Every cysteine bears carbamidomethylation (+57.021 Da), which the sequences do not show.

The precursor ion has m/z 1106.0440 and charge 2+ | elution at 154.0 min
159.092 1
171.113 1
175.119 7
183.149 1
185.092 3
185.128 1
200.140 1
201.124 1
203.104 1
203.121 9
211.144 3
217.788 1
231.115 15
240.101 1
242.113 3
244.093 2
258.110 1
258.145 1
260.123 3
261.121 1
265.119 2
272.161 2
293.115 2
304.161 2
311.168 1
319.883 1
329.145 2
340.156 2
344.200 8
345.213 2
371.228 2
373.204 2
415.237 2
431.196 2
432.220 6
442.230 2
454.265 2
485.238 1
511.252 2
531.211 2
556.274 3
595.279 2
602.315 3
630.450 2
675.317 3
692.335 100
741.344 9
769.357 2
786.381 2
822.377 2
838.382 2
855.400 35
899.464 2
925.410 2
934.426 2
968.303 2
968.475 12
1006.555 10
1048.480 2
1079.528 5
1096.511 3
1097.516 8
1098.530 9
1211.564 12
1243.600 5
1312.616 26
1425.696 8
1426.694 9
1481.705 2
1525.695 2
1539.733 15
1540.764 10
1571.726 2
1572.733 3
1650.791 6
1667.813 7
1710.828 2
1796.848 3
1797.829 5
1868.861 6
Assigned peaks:
mz,ion
175.119,y1 +R
304.161,y2 +E
432.220,y3 +Q
595.279,y4 +Y
692.335,y5 +P
855.400,y6 +Y
968.475,y7 +L
1097.516,y8 +E
1211.564,y9 +N
1312.616,y10 +T
1425.696,y11 +L
1539.733,y12 +N
1667.813,y13 +Q
1796.848,y14 +E
231.115,b2 +MV
344.200,b3 +I
415.237,b4 +A
786.381,b7 +EQN
899.464,b8 +L
1243.600,b11 +TNE
675.317,y5-17
838.382,y6-17
1079.528,y8-18
1650.791,y13-17
769.357,b7-17
203.121,a2
185.128,int. IA
244.093,int. NE
258.110,int. EQ
261.121,int. YP
329.145,int. AEQ
442.230,int. IAEQ
485.238,int. EQNL
1426.694,y11 13C
Candidate sequences:
1. MVIAEQNLTNELYPYQER - secure, 99%
Modifications: none | Protein: Phosphoinositide 3-kinase regulatory subunit 6 (PIK3R6, Q5UE93) | Position in protein: 137-154 | Observed mass: 2210.073 Da

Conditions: This sample is of Homo sapiens origin. Recorded for this sample: material: peripheral blood mononuclear cell nuclear extract; treatment: none (nuclear proteome); extract: nuclear extract, FASP digest; method: label-free, SAX fractionation; fraction: SAX pH 3. Proteolysis was carried out with trypsin. MS2 fragmentation method: HCD.